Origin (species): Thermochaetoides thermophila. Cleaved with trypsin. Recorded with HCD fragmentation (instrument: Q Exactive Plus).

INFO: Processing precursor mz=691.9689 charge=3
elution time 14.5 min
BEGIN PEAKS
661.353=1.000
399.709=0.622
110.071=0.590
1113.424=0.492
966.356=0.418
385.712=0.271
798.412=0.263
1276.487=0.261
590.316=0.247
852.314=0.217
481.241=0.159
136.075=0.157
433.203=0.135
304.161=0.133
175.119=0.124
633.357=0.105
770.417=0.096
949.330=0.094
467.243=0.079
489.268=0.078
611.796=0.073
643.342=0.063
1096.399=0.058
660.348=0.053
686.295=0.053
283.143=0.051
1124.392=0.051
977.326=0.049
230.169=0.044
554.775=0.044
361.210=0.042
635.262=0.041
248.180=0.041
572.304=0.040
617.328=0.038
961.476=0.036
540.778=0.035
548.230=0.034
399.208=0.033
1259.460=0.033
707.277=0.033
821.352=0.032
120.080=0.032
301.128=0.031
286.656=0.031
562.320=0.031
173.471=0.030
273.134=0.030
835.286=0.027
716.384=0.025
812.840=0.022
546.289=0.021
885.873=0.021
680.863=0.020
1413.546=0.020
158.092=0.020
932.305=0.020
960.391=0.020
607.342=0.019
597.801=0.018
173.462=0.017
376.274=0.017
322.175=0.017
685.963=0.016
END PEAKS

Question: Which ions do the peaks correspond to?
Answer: y1 +R (175.119); y2 +E (304.161); y3 +E (433.203); y4 +D (548.230); y5 +S (635.262); y7 +C[Carbamidomethyl]G (852.314); y8 +N (966.356); y9 +F (1113.424); y10 +Y (1276.487); y11 +H (1413.546); y11 2+ (707.277); b1 +[TMT6plex]-M (361.210); b2 +Q (489.268); b3 +T (590.316); b4 +A (661.353); b5 +H (798.412); b5 2+ (399.709); b6 +Y (961.476); b6 2+ (481.241); b7 2+ +F (554.775); b8 2+ +N (611.796); b12 2+ (821.352); b13 2+ +E (885.873); y1-NH3 (158.092); y7-NH3 (835.286); y8-NH3 (949.330); y9-NH3 (1096.399); y10-NH3 (1259.460); b3-H2O (572.304); b4-H2O (643.342); b12-NH3 2+ (812.840); a3 (562.320); a4 (633.357); a5 (770.417); prec-H2O 3+ (685.963); prec-NH3 3+ (686.295); internal HY-CO (273.134); internal HY (301.128); imm(H) (110.071); imm(F) (120.080); imm(Y) (136.075); tag ion (230.169)

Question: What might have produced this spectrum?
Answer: [TMT6plex]-MQTAHYFNC[Carbamidomethyl]GSDEER (very strong, 99%)

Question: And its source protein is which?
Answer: 1,3-beta-glucanosyltransferase (CTHT_0035460, G0S6S8, Chaetomium thermophilum), residues 211 to 225.

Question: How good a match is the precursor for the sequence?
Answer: We calculate m/z 691.9700, so the error is -1.7 ppm.